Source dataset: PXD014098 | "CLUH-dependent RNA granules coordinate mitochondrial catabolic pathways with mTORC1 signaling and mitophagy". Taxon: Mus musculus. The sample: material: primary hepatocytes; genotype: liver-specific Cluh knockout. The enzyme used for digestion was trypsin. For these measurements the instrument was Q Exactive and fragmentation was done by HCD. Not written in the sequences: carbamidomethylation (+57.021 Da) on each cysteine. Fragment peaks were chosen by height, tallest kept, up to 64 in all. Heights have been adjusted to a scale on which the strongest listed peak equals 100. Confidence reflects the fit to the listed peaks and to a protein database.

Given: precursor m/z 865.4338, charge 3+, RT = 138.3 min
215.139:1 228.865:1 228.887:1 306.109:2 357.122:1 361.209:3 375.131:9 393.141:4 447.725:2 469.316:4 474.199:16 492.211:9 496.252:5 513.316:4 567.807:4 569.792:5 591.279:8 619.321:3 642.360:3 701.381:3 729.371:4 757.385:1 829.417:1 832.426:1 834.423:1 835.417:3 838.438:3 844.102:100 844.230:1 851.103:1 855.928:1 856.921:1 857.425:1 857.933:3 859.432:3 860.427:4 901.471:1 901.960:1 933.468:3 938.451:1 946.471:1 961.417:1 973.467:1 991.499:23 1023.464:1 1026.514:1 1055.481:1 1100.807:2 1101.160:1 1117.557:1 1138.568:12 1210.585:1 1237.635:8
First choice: ARDCLIPM[+15.9949]GITSENVAERFGVSR
Confidence: strong
PTMs: oxidation on M8 | Formula: C108H180N34O36S2 | Calculated monoisotopic mass: 2593.2741 Da | Cleavages seen: 6 of 22 | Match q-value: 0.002 | Organism: Mus musculus
Assignments:
mz,ion
361.209,y6++
567.807,y10++
701.381,a6+
729.371,b6+
844.102,precursor-CH4SO+++
859.432,precursor-H2O+++
901.471,y17-CH4SO++
933.468,y17++
973.467,b8+
1117.557,b20++
1210.585,b22++